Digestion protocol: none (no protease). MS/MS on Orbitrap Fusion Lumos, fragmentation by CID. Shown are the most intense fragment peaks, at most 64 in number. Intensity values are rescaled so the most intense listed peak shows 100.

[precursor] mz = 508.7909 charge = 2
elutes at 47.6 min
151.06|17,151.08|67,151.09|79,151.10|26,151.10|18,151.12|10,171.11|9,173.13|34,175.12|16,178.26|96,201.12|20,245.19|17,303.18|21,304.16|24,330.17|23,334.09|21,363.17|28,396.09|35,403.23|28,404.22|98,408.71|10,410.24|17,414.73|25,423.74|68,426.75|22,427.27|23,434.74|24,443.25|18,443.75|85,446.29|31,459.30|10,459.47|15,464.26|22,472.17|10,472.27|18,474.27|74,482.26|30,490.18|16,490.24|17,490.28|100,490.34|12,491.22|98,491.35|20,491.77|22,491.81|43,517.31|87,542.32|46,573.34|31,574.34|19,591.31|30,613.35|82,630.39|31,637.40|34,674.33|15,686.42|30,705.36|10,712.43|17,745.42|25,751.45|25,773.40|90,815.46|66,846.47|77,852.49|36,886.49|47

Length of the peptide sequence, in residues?
9 amino acid residues.

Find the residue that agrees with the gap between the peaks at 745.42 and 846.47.
Difference 101.05, in line with threonine (T) (residue mass 101.05).

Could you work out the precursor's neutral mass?
1015.567 Da; that is (m/z − 1.00728) times 2.

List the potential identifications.
AVTDILTQR
Certainty: confident, 99%
Next best: none

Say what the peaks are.
171.11 (b_2), 175.12 (y_1), 303.18 (y_2), 404.22 (y_3), 414.73 (y_7-18^2), 423.74 (y_7^2), 482.26 (b_5-18), 517.31 (y_4), 613.35 (b_6), 630.39 (y_5), 745.42 (y_6), 846.47 (y_7)
Probably co-isolated: SIELVAVER, 2+, precursor 508.29. Ions: 201.12 (b_2), 304.16 (y_2), 330.17 (b_3), 403.23 (y_3), 443.25 (b_4), 474.27 (y_4), 542.32 (b_5), 686.42 (y_6), 712.43 (b_7), 815.46 (y_7)